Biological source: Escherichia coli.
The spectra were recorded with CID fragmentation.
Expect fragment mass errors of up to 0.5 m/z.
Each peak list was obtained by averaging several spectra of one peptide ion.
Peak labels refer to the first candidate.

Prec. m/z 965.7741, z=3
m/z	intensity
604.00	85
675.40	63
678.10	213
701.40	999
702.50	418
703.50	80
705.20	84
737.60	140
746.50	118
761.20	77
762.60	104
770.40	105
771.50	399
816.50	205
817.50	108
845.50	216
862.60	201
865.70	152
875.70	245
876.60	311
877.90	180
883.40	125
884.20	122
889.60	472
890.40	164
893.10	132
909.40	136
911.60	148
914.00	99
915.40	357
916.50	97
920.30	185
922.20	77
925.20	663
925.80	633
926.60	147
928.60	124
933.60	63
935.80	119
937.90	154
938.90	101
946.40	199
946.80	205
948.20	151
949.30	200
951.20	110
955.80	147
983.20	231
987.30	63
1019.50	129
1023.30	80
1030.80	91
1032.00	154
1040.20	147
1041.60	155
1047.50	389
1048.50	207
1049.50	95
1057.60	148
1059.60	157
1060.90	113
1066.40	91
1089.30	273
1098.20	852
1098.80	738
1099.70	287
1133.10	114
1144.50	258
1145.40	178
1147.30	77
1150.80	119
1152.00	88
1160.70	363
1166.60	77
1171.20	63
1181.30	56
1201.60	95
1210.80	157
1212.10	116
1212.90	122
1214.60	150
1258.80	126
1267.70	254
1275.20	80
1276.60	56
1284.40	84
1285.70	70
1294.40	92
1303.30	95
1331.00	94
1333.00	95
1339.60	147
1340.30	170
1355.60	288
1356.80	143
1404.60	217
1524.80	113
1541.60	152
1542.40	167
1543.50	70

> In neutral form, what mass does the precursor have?
Mass (neutral) 2894.300 Da, computed as (m/z − 1.00728) × 3.

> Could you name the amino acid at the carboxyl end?
It is lysine (K).

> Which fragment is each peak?
y6	701.40
y7	816.50
y8	915.40
y10	1057.60
y13++	678.10
y14++	746.50
y17++	925.20
y22++	1210.80
y23++	1267.70
b9	1047.50
b12	1404.60
b13	1541.60
b13++	771.50
b17++	955.80
b20++	1098.20
b23++	1275.20
b24++	1339.60
b7-H2O	761.20
y16++ or b15++	876.60
b10 or y11	1144.50
y6 isotope	702.50
y7 isotope	817.50
y8 isotope	916.50
b9 isotope	1048.50
b13 isotope	1542.40

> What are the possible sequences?
DDMNTSDMHPFIHPLSAAVDPAWEAK
Confidence in the match: 99%
Also possible: none

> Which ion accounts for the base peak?
That's y6 at m/z 701.40, in other words the last 6 residues (PAWEAK), charge 1+.

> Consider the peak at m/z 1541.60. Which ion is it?
m/z 1541.60 is b13: the first 13 residues (DDMNTSDMHPFIH), charge 1+.